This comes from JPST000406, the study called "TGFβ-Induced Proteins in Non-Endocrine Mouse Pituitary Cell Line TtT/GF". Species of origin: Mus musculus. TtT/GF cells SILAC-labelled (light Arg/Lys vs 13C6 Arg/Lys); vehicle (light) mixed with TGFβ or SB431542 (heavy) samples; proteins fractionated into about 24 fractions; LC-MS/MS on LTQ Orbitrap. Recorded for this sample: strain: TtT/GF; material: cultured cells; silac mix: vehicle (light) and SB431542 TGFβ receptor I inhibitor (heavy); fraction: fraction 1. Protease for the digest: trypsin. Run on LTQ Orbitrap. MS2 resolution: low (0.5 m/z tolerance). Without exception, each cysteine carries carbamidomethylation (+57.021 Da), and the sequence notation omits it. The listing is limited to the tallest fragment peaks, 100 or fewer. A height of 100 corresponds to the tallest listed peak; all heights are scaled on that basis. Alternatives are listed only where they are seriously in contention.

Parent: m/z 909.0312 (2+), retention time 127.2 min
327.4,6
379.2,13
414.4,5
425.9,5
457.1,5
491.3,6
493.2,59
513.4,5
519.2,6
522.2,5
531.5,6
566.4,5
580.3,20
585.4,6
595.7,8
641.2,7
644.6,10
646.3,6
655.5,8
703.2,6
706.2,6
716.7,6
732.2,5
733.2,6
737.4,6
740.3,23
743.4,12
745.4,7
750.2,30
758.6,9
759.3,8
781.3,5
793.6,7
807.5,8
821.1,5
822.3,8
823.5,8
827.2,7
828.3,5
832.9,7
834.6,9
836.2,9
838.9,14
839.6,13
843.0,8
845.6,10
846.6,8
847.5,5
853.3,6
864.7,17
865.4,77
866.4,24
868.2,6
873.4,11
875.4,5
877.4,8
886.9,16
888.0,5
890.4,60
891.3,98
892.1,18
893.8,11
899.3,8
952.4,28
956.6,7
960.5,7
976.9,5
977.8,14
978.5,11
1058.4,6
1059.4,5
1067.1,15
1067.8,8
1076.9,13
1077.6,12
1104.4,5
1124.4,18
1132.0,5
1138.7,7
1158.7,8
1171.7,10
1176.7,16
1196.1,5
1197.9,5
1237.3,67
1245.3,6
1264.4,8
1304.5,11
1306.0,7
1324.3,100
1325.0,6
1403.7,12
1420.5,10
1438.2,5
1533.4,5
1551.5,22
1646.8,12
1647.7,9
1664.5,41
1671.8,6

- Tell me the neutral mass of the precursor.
  That works out to 1816.048 Da: (m/z − 1.00728) × 2.

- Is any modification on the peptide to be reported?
  Yes, the following: a heavy SILAC label on K17.

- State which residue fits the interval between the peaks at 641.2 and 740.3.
  gap=99.1; residue=valine (V); residue mass=99.1

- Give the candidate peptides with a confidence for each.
  DAQVVQVVLDGLSNILK(+6) (confidence 0.99)

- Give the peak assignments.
  y3: 379.2
y4: 493.2
y5: 580.3
y7: 750.2
y8: 865.4
y10: 1077.6
y11: 1176.7
y12: 1304.5
y13: 1403.7
b6: 641.2
b7: 740.3
b9: 952.4
b11: 1124.4
b12: 1237.3
b15: 1551.5
b16: 1664.5
y7-NH3: 733.2
y9-H2O: 960.5
y11-H2O: 1158.7
b8-NH3: 822.3
b14-H2O: 1420.5
b16-H2O: 1646.8
y8 M+1: 866.4
b16-H2O M+1: 1647.7

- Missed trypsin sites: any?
  None present.

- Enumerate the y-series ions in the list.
  y3, y4, y5, y7, y8, y10, y11, y12 and y13.

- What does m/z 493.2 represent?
  m/z 493.2 represents y4, namely the last 4 residues (NILK), charge 1+.

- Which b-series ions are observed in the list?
  b6, b7, b9, b11, b12, b15 and b16.